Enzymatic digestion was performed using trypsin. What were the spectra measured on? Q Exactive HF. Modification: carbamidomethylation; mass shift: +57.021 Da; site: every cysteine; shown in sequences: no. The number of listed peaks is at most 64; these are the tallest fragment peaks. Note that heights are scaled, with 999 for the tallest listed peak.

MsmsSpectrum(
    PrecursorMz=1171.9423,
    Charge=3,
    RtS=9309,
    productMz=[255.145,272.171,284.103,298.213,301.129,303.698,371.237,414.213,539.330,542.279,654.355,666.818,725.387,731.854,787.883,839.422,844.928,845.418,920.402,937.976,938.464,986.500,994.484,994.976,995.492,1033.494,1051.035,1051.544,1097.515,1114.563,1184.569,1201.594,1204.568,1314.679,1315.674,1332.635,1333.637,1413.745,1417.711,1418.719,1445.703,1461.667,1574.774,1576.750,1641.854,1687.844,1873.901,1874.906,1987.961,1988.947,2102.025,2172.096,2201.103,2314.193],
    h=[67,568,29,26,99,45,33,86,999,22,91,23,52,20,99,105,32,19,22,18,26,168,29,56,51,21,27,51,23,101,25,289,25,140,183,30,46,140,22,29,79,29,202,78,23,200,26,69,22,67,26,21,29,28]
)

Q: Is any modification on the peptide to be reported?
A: No, nothing to report.

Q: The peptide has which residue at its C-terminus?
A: Arginine (R).

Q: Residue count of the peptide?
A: 30 amino acid residues.

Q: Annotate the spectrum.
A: 272.171 y2+ | 371.237 y3+ | 539.330 y5+ | 654.355 y6+ | 725.387 y7+ | 839.422 y8+ | 986.500 y9+ | 1114.563 y10+ | 1201.594 y11+ | 1314.679 y12+ | 1413.745 y13+ | 298.213 b3+ | 542.279 b5+ | 1332.635 b11+ | 666.818 b11++ | 1445.703 b12+ | 1574.774 b13+ | 787.883 b13++ | 1687.844 b14+ | 1873.901 b15+ | 1987.961 b16+ | 994.484 b16++ | 1051.035 b17++ | 255.145 y2-NH3+ | 1097.515 y10-NH3+ | 1184.569 y11-NH3+ | 301.129 internal WN | 414.213 internal IWN | 1051.544 b17++ isotope | 1315.674 y12+ isotope | 1333.637 b11+ isotope

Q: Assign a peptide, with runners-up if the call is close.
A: LLAEDIENDRYIEIWNIVLSQFNADPAVPR, 99%